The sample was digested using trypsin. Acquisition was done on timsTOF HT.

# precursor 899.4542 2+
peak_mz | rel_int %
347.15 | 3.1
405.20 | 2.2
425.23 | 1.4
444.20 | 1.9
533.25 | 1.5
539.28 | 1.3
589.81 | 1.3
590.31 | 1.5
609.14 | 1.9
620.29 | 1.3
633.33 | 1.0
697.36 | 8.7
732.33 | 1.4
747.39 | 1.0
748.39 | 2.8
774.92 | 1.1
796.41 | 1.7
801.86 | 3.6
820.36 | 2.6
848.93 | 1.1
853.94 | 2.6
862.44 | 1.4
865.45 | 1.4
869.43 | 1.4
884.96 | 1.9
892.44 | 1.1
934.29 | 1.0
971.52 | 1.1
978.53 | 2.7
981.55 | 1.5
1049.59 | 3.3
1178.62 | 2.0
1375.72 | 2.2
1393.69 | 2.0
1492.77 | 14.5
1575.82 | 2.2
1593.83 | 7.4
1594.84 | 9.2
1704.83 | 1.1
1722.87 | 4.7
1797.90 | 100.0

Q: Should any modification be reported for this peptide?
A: The answer is no.

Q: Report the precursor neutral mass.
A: By the relation M = (m/z − 1.00728) × 2, M is 1796.894 Da.

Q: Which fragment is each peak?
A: [(1797.90, "parent"), (1492.77, "b15"), (1594.84, "b16 13C"), (697.36, "b7"), (1593.83, "b16"), (1722.87, "b17"), (1049.59, "b11"), (978.53, "b10"), (820.36, "y8"), (1375.72, "b14-H2O"), (1575.82, "b16-H2O"), (405.20, "y4"), (1178.62, "b12"), (1393.69, "b14"), (444.20, "internal-ESQV"), (533.25, "y5"), (590.31, "b12 2+ 13C"), (865.45, "b9"), (732.33, "y7-NH3"), (589.81, "b12 2+"), (539.28, "b5"), (620.29, "y6"), (1704.83, "b17-H2O"), (633.33, "b13 2+")]

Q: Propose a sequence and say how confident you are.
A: SPRPTSAPAIAESQVTEG (very high)